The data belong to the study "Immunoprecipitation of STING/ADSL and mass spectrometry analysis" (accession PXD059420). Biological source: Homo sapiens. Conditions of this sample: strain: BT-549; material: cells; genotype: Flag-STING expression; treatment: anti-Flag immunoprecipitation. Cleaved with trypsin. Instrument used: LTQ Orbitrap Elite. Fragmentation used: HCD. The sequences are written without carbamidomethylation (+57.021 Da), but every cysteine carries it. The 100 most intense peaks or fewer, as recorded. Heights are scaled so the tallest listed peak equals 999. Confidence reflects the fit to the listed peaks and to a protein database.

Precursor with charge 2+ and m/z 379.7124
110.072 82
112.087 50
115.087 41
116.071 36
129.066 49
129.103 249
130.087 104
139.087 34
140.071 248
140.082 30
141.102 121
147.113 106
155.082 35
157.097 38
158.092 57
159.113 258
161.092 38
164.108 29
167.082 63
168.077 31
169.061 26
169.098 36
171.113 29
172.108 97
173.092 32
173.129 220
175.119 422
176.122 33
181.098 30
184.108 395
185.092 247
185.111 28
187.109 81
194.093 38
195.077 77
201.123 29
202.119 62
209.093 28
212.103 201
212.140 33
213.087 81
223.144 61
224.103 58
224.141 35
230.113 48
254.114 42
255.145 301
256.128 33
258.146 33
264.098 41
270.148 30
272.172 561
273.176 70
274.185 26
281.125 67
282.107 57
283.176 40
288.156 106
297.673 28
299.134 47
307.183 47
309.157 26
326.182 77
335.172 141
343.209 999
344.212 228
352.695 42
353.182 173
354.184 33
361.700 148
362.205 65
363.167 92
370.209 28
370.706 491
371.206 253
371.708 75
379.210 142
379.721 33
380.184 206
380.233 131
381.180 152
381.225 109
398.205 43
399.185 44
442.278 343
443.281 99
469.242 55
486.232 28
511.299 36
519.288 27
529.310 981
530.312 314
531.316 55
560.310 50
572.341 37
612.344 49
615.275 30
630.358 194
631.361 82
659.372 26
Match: QTSVAPR
Estimated confidence: 0.99
Other possibilities: none
Mods: none
Calculated monoisotopic mass: 757.4083 Da
Protein match: Inhibitor of nuclear factor kappa-B kinase subunit epsilon (IKBKE, Q14164)
Taxon: Homo sapiens
Observed mass: 757.410 Da
Annotated peaks: 175.119 is y1 +R, 272.172 is y2 +P, 343.209 is y3 +A, 442.278 is y4 +V, 529.310 is y5 +S, 630.358 is y6 +T, 230.113 is b2 +QT, 158.092 is y1-NH3, 255.145 is y2-NH3, 326.182 is y3-NH3, 511.299 is y5-H2O, 612.344 is y6-H2O, 212.103 is b2-H2O, 213.087 is b2-NH3, 299.134 is b3-H2O, 398.205 is b4-H2O, 399.185 is b4-NH3, 469.242 is b5-H2O, 202.119 is a2, 370.706 is precursor-H2O++, 141.102 is internal AP-CO, 159.113 is internal SV-CO, 169.098 is internal AP, 171.113 is internal VA, 187.109 is internal SV, 258.146 is internal SVA, 270.148 is internal TSV-H2O, 288.156 is internal TSV, 112.087 is immonium R-NH3, 176.122 is y1 iso1, 273.176 is y2 iso1, 344.212 is y3 iso1, 371.206 is precursor-H2O++ iso1, 371.708 is precursor-H2O++ iso2, 443.281 is y4 iso1, 530.312 is y5 iso1, 531.316 is y5 iso2, 631.361 is y6 iso1